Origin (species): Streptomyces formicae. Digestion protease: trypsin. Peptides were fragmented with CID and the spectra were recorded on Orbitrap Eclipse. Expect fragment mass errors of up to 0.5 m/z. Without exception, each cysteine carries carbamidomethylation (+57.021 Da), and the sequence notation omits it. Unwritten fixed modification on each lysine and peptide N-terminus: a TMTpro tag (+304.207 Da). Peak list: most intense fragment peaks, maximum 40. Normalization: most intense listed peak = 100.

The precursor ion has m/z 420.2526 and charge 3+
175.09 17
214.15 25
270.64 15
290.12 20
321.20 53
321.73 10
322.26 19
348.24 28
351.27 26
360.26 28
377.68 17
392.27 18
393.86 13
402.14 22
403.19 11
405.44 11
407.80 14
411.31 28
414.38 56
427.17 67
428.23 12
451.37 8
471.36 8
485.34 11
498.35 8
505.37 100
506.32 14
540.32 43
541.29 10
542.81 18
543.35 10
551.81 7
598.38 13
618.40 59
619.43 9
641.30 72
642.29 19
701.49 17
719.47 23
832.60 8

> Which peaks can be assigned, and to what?
- y1 +R, 175.09
- y2 +D, 290.12
- y3 +H, 427.17
- y3++, 214.15
- y4 +L, 540.32
- y4++, 270.64
- y5 +T, 641.30
- y5++, 321.20
- y6++ +I, 377.68
- b1 +S, 392.27
- b2 +L, 505.37
- b3 +I, 618.40
- b4 +T, 719.47
- b4++, 360.26
- b5 +L, 832.60
- b6++ +H, 485.34
- b7++ +D, 542.81
- b4-H2O++, 351.27
- b5-H2O++, 407.80
- precursor-H2O+++, 414.38
- y3 iso1, 428.23
- b2 iso1, 506.32
- y4 iso1, 541.29
- b3 iso1, 619.43
- y5 iso1, 642.29

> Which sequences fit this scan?
- SLITLHDR (prob. 0.99)

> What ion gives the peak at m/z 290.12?
m/z 290.12 is labelled y2, which refers to the last 2 residues (DR), charge 1+.

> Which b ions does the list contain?
b1, b2, b3, b4, b5, b6 and b7.